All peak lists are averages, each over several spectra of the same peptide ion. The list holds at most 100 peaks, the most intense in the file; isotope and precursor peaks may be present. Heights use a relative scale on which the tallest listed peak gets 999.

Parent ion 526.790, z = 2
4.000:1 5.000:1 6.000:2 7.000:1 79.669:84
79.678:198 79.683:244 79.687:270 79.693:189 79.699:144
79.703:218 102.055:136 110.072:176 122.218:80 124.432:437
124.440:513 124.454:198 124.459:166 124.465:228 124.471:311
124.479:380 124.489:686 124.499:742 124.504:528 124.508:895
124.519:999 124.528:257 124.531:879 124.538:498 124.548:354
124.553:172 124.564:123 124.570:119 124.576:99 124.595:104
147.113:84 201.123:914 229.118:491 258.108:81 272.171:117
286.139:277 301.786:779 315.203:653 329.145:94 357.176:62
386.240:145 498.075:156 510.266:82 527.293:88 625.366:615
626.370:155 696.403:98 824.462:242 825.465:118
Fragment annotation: 147.113 -> y1; 315.203 -> y3; 386.240 -> y4; 625.366 -> y7; 696.403 -> y8; 824.462 -> y10; 229.118 -> b2; 286.139 -> b3; 357.176 -> b4; 201.123 -> a2; 258.108 -> internal EGA; 329.145 -> internal EGAA; 102.055 -> imm(E); 626.370 -> y7 M+1; 825.465 -> y10 M+1
Hits: {"VEGAAPAAAPAK": "99%"}
Calculated monoisotopic mass: 1051.5662 Da
Explained intensity: 27%
Taxon: Escherichia coli
Order not shown by the fragments: V1-E2, P6-A8, P10-A11

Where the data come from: Sample from Escherichia coli. Fragmentation by HCD.